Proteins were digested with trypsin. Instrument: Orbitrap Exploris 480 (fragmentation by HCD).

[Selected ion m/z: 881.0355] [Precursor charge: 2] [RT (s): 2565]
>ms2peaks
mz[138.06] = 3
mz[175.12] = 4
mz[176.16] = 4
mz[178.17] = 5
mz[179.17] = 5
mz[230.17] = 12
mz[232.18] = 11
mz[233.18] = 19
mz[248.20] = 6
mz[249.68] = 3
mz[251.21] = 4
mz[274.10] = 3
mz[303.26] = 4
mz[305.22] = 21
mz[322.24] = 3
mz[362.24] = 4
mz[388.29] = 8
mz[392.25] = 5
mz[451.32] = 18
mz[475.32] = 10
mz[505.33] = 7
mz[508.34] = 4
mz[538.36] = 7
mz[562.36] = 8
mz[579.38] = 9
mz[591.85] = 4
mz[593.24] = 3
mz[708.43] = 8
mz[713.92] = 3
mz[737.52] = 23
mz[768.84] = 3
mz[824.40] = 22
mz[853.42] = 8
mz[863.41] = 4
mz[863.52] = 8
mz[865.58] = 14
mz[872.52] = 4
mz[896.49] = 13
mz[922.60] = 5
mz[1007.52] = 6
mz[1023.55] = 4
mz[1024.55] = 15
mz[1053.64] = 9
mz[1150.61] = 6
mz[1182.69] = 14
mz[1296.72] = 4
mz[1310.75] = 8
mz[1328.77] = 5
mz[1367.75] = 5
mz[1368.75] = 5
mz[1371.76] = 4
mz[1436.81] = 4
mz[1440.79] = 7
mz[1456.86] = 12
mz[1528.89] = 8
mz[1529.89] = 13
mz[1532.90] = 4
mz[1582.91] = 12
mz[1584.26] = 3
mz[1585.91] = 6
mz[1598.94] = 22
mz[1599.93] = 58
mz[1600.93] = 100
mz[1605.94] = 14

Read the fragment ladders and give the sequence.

At charge 2+, a precursor m/z of 881.0355 gives a neutral mass of 1760.056 Da.

y fragments, read from the C-terminus, starting with one water and one proton (19.018):
y1 451.32: +432.30 = K(+304.21)
y2 579.38: +128.06 = Q
y3 708.43: +129.05 = E
y5 896.49: +188.06 = maybe G + M, or S + T; order not shown
y6 1024.55: +128.06 = Q
From the last y ion to the intact peptide (MH+): 736.51 = K(+304.21) with the terminal +304.21

Reading the b ions from the N-terminus, with a proton (1.007) as the start:
b1 737.52: +736.51 = K(+304.21) with the terminal +304.21
b2 865.58: +128.06 = Q
b3 922.60: +57.02 = G
b4 1053.64: +131.04 = M
b5 1182.69: +129.05 = E
b6 1310.75: +128.06 = Q
From: last b ion; to: whole peptide (MH+ - H2O); difference: 432.30 = K(+304.21)

The matching peptide is [+304.2071]-K[+304.2071]QGMEQK[+304.2071]; 1760.044 Da is its calculated mass.

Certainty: secure, 99%
Fragment assignments: tag ion = 305.22, y1+ = 451.32, y2-NH3+ = 562.36, y2+ = 579.38, b5++ = 591.85, y3+ = 708.43, b1+ = 737.52, b2+ = 865.58, p-NH3++ = 872.52, y5+ = 896.49, b3+ = 922.60, y6-NH3+ = 1007.52, y6+ = 1024.55, b4+ = 1053.64, b5+ = 1182.69, b6+ = 1310.75